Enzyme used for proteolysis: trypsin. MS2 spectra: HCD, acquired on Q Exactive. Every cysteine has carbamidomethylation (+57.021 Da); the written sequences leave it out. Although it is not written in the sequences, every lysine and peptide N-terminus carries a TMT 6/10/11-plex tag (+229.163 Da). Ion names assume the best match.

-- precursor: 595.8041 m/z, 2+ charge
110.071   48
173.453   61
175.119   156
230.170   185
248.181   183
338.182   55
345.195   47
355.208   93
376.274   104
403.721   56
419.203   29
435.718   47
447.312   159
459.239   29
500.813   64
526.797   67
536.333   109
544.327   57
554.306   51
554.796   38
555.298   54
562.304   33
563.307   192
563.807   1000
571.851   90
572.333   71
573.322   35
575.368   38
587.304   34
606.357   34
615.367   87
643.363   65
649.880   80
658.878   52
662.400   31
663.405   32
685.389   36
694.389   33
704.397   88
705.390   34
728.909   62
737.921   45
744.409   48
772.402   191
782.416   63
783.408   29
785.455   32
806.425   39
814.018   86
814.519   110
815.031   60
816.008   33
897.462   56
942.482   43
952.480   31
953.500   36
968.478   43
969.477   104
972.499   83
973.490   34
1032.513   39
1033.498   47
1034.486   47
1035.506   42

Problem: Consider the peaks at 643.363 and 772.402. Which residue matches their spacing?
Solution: Observed difference: 129.039. Matching residue: glutamate (E). Residue mass: 129.043.

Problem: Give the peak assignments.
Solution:
  175.12 y_1
  419.20 y_3
  345.20 b_1
  459.24 b_2
  572.33 b_3
  643.36 b_4
  772.40 b_5
  355.21 y_3-CH4SO
  782.42 y_7-CH4SO
  554.31 b_3-H2O
  555.30 b_3-NH3
  544.33 a_3
  615.37 a_4
  744.41 a_5
  563.81 prec-CH4SO^2
  587.30 prec-NH3^2
  230.17 intact tag

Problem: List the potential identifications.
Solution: {"DNIAEPM(+15.99)R": 0.99}

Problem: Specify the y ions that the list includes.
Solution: y1 and y3.

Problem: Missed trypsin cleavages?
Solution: None were missed.

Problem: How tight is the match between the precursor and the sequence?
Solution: The m/z should be 595.8055 in theory, so the error is -2.3 ppm.